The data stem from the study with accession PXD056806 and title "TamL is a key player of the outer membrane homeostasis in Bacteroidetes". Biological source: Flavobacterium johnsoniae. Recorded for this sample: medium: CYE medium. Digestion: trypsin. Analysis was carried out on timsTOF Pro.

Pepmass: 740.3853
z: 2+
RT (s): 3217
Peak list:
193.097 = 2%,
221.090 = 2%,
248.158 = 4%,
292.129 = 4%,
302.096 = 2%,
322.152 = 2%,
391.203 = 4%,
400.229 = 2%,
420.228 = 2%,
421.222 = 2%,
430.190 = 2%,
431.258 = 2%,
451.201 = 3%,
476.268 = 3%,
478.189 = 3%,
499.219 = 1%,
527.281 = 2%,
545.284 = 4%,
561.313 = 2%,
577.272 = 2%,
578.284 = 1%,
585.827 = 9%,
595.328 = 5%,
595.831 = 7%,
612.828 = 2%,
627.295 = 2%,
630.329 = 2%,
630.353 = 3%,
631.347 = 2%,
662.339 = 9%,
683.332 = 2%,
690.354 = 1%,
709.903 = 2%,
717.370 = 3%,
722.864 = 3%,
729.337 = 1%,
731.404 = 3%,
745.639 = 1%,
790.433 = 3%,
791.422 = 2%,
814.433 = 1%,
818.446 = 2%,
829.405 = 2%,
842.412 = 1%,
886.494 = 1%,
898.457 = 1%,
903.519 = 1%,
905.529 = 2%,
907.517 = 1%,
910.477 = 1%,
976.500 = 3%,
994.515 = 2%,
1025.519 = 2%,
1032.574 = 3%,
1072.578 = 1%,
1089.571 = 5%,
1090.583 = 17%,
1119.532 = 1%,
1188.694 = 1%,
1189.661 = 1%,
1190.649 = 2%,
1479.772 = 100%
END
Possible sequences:
#1 GYAVGEIKGEDLTK: 0.50
#2 GYAVGELKGEDLTK: 0.50
Neutral mass: 1478.756 Da
Peak assignments under the best match: 193.097 a2+, 221.090 b2+, 248.158 y2+, 292.129 b3+, 391.203 b4+, 476.268 y4+, 545.284 y10++, 577.272 b6+, 585.827 y11-H2O++, 630.353 y12++, 662.339 y6+, 690.354 b7+, 790.433 y7+, 818.446 b8+, 886.494 y8-NH3+, 903.519 y8+, 1032.574 y9+, 1089.571 y10+, 1119.532 b11+, 1479.772 precursor+